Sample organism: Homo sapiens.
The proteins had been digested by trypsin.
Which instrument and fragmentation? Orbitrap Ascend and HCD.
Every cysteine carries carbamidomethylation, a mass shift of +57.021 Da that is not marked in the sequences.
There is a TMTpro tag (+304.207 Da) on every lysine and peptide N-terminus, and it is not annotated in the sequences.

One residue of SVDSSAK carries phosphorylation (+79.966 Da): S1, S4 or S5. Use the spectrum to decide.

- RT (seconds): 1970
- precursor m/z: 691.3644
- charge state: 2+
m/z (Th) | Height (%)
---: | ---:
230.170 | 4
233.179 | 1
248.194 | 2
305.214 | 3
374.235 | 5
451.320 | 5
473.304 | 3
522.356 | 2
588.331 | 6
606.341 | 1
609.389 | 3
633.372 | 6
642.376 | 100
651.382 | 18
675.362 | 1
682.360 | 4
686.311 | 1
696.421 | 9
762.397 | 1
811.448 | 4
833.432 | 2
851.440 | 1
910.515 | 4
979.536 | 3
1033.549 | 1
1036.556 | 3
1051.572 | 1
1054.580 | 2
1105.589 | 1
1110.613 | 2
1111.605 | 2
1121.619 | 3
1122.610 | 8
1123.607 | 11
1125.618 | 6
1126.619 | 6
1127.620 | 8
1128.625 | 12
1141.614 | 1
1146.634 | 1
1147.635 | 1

The position is S1, as in S[Phospho]VDSSAK. The fragment evidence, y4 at 696.421, y5 at 811.448 and y6 at 910.515, agrees with S1 but not with S4. y4 at 696.421, y5 at 811.448 and y6 at 910.515 will fit S1 but will not fit S5.

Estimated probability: 99%
Identified fragments:
mz,ion
451.320,y1 +K
522.356,y2 +A
609.389,y3 +S
696.421,y4 +S
811.448,y5 +D
910.515,y6 +V
686.311,b3 +S[Phospho]VD
473.304,b2-H3PO4
588.331,b3-H3PO4
675.362,b4-H3PO4
762.397,b5-H3PO4
833.432,b6-H3PO4
642.376,precursor-H3PO4^2
682.360,precursor-H2O^2
305.214,tag ion